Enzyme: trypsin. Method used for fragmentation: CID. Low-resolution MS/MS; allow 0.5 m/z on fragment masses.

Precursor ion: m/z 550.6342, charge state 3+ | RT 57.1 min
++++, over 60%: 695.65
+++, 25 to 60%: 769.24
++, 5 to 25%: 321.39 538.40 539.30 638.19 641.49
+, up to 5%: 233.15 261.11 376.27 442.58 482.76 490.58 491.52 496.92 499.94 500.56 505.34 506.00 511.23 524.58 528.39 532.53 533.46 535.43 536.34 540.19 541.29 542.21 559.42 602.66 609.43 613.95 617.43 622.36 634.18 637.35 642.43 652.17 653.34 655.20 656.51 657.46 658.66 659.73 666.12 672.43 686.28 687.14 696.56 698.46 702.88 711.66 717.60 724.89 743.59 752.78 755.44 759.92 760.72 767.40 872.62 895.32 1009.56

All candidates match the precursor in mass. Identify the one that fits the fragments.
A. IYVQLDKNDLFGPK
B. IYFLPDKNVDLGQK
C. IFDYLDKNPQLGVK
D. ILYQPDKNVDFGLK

Answer: C, IFDYLDKNPQLGVK. Compare the matched b and y ions: 6 for A, 6 for B, 19 for C and 4 for D.

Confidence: confident
Assignments:
233.15: a2
261.11: b2
321.39: y6 2+
376.27: b3
442.58: y8 2+
499.94: y9 2+
505.34: b8 2+
539.30: b4
540.19: b4 13C
638.19: y11 2+
641.49: y6
642.43: y6 13C
695.65: y12 2+
752.78: b13 2+
769.24: y13 2+